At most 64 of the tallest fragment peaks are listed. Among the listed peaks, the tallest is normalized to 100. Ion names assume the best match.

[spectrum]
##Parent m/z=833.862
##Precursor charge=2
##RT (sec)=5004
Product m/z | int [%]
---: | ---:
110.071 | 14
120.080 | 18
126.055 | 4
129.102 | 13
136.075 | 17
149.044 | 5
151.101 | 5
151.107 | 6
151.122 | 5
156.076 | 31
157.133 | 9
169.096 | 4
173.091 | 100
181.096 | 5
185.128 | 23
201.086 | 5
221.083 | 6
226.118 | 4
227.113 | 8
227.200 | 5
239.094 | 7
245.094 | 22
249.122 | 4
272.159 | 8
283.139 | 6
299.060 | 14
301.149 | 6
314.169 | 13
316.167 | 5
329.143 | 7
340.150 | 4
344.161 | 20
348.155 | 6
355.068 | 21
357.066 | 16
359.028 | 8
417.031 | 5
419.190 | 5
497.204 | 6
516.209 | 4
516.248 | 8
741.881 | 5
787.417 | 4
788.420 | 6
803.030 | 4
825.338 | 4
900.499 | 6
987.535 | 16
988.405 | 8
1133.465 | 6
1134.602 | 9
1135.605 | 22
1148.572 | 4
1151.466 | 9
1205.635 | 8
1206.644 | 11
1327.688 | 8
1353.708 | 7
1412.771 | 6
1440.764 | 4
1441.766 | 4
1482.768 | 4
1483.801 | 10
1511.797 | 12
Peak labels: y2 173.09, y3 272.16, y4 419.19, y5 516.25, b4 329.14, b8 825.34, b9 988.41, b10 1151.47, b10-H2O 1133.47, a4 301.15, int PM[Oxidation]V 344.16, int YGFE 497.20, imm. F 120.08, imm. Y 136.08
Call: GDGVYGFEYYPM[Oxidation]VPG, probability 99%
Mods: oxidation on M12
Theoretical neutral mass: 1665.7021 Da
Intensity explained: 34%
Bond coverage: 7 of 14
Protein match: Filamin-A (FLNA, P21333)
Precursor neutral mass: 1665.709 Da
Apparently also in the isolation window: LAEFAFSLYRQLAH, 2+, precursor 833.44. Ions: y1 156.08, b2 185.13, y2 227.11, b3 314.17, y6 787.42, y7 900.50, y8 987.54, y9 1134.60, y10 1205.64

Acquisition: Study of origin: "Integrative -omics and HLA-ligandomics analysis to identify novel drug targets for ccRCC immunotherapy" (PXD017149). Source species: Homo sapiens. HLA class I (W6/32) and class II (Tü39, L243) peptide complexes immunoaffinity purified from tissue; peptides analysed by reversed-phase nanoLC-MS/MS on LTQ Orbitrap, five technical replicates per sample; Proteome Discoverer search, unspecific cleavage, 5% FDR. The sample: material: tumor tissue; clinical group: clear cell renal cell carcinoma; extract: HLA class II peptides (Tü39 and L243 immunoprecipitation). Digestion: none; peptides measured without protease treatment. Fragmentation was carried out by HCD, with LTQ Orbitrap as the instrument.